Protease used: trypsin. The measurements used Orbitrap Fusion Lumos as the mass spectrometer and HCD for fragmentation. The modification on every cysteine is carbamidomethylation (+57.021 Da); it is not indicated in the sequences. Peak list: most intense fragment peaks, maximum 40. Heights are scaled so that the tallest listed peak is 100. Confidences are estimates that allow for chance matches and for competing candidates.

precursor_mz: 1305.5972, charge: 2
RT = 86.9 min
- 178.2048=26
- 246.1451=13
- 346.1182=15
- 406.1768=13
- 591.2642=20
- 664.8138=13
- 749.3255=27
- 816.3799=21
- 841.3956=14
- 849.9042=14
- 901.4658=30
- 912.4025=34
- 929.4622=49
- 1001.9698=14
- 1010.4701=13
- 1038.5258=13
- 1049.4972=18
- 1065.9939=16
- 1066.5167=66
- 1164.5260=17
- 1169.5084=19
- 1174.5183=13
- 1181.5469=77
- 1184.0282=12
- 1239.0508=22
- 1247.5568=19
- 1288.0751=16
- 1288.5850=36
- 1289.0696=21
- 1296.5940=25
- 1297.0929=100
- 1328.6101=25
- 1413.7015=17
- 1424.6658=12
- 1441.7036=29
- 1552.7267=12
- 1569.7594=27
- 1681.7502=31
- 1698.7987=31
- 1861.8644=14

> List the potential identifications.
1. QRAACTQLHDFLQEYGTQGCQV (99%)

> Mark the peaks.
y2 at 246.15; y3 at 406.18; y5 at 591.26; y7 at 749.33; b7 at 816.38; b8 at 929.46; b9 at 1066.52; b10 at 1181.55; b11 at 1328.61; b11(2+) at 664.81; b12 at 1441.70; b13 at 1569.76; b14 at 1698.80; b14(2+) at 849.90; b15 at 1861.86; b17(2+) at 1010.47; b9-NH3 at 1049.50; b10-NH3 at 1164.53; b12-NH3 at 1424.67; b13-NH3 at 1552.73; b14-NH3(2+) at 841.40; b17-NH3(2+) at 1001.97; b18-NH3(2+) at 1065.99; b20-NH3(2+) at 1174.52; a8 at 901.47; a9 at 1038.53; a12 at 1413.70; parent-H2O(2+) at 1296.59; parent-NH3(2+) at 1297.09; int(QGC) at 346.12